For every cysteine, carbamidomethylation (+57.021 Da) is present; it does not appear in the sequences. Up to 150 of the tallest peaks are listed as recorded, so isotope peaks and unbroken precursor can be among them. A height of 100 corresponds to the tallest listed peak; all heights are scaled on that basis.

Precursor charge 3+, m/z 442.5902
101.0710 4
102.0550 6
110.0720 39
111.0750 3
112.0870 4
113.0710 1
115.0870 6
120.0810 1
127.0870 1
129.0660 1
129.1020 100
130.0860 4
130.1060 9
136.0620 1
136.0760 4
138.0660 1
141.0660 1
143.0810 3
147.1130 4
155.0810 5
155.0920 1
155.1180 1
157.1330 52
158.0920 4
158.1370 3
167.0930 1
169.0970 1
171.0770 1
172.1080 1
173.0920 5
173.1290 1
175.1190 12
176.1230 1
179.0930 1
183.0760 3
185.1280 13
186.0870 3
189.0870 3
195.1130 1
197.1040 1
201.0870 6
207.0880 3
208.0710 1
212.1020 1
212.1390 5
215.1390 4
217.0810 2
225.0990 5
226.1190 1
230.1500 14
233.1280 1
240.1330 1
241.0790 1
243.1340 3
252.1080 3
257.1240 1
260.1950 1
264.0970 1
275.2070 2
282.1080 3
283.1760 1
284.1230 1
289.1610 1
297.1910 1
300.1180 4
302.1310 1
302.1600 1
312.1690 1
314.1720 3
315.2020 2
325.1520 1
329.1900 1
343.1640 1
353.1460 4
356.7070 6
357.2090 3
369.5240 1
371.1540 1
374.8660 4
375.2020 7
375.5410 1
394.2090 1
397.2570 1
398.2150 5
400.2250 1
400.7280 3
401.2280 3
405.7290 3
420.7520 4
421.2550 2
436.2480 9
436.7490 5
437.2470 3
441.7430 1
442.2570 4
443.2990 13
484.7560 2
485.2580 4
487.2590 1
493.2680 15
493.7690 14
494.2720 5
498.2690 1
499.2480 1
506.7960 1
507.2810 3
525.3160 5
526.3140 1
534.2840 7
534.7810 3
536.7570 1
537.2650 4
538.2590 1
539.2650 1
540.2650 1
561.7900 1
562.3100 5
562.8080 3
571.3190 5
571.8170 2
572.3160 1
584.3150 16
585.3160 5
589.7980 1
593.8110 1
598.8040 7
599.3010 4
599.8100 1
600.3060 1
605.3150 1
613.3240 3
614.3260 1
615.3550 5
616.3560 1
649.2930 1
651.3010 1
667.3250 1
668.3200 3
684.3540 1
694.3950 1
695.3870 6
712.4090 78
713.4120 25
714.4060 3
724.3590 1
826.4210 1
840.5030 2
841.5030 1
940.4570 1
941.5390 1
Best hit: ALEATKPGSRPAK (very strong)
Mods: none; Calculated mass: 1324.7463 Da; Precursor error: +1.9 ppm; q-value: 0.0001; Species: Neurospora crassa; Observed mass: 1324.749 Da; Order not fixed by the main ion series: A1-L2, A4-T5, G8-R10, P11-A12
Fragment assignments:
147.1130,y(1)
315.2020,y(3)
615.3550,y(6)
712.4090,y(7)
356.7070,y(7)^2+
840.5030,y(8)
420.7520,y(8)^2+
506.7960,y(10)^2+
571.3190,y(11)^2+
185.1280,b(2)
314.1720,b(3)
129.1020,y(1)-H2O
130.0860,y(1)-NH3
297.1910,y(3)-H2O
694.3950,y(7)-H2O
695.3870,y(7)-NH3
562.3100,y(11)-H2O^2+
157.1330,a(2)
283.1760,int(KPG)
398.2150,int(PGSR)
102.0550,immonium E
112.0870,immonium R-NH3
130.1060,y(1)-H2O isotope
158.1370,a(2) isotope
357.2090,y(7)^2+ isotope
421.2550,y(8)^2+ isotope
562.8080,y(11)-H2O^2+ isotope
571.8170,y(11)^2+ isotope
572.3160,y(11)^2+ 2nd isotope
616.3560,y(6) isotope
713.4120,y(7) isotope
841.5030,y(8) isotope

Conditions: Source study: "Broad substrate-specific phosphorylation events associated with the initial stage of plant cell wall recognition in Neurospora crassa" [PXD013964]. Species of origin: Neurospora crassa. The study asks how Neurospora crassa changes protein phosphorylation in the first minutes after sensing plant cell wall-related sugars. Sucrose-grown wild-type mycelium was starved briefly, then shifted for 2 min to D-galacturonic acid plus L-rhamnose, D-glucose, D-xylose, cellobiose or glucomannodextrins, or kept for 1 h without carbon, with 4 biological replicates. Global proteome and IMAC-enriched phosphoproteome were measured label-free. Sample details: strain: FGSC 2489; genotype: wild type; medium: Vogel's salts, pre-grown on 2% sucrose; treatment: glucomannodextrins; dose: 2 mM; time: 2 minute. The protein sample was treated with trypsin for digestion. Note that the instrument was Q Exactive.